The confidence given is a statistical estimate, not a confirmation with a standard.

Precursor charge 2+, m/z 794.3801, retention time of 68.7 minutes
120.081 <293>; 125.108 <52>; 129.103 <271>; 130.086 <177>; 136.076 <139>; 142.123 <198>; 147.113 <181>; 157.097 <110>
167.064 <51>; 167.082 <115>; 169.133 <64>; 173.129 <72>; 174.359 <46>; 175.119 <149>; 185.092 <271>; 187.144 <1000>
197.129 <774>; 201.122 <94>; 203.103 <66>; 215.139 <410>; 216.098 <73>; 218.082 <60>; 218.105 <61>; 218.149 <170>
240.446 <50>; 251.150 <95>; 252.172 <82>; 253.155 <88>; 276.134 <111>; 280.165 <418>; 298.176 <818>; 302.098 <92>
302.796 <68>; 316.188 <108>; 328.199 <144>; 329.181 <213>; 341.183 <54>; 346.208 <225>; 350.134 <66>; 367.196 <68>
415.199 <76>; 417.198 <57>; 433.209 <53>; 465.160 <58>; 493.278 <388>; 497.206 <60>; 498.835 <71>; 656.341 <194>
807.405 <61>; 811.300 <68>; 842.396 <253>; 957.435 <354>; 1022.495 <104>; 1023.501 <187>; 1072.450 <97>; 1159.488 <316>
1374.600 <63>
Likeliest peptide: ITTLSDN(deam)GEYFQAK
Confidence in the match: near certain
Mods: deamidation on N7
Bonds covered: 11 of 13
Protein match: Lon protease (lon, B4EU55)
Residues: 100-113
Taxon: Proteus mirabilis
Order not shown by the fragments: I1-T2, G8-E9
Peak assignments: 120.081 = imm F, 129.103 = y1-H2O, 130.086 = y1-NH3, 136.076 = imm Y, 147.113 = y1, 185.092 = internal-TT-H2O, 187.144 = a2, 197.129 = b2-H2O, 201.122 = y2-NH3, 203.103 = internal-TT, 215.139 = b2, 218.149 = y2, 276.134 = internal-FQ, 298.176 = b3-H2O, 302.098 = internal-N(deam)GE, 316.188 = b3, 328.199 = y3-H2O, 329.181 = y3-NH3, 346.208 = y3, 350.134 = internal-GEY, 417.198 = internal-TLSD, 465.160 = internal-N(deam)GEY, 493.278 = y4, 497.206 = internal-GEYF, 656.341 = y5, 842.396 = y7, 957.435 = y8, 1072.450 = y9, 1159.488 = y10

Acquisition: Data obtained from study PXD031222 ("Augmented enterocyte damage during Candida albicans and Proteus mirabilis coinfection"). Species in the dataset: Candida albicans and Proteus mirabilis HI4320. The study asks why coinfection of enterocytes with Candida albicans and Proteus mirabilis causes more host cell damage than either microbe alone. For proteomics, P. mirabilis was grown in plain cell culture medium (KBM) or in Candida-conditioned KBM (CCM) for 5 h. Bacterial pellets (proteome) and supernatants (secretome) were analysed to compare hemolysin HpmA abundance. The sample: strain: HI4320; medium: KBM cell culture medium; treatment: none (unconditioned medium); time: 5 h. The digesting enzyme was trypsin. For these measurements the instrument was Q Exactive HF.